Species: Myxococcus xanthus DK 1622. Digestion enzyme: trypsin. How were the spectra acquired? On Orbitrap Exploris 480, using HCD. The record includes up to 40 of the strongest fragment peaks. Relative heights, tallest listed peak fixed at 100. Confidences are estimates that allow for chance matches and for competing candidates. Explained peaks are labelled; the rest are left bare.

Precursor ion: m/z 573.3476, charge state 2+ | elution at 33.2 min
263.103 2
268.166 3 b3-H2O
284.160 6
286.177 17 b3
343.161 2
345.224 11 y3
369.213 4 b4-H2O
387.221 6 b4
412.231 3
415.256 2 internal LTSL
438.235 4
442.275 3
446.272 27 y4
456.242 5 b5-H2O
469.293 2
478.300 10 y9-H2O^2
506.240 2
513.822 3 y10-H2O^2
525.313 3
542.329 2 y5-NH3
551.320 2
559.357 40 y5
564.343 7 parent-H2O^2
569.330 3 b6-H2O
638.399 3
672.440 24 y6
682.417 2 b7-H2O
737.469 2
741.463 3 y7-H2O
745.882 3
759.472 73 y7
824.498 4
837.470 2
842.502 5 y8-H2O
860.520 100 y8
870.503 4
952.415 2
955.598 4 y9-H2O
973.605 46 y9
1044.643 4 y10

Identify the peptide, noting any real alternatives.
TALTSLLTGIR (0.99)

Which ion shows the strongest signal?
That peak, m/z 860.520, is y8: the last 8 residues (TSLLTGIR), charge 1+.

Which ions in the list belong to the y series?
y3, y4, y5, y6, y7, y8, y9 and y10.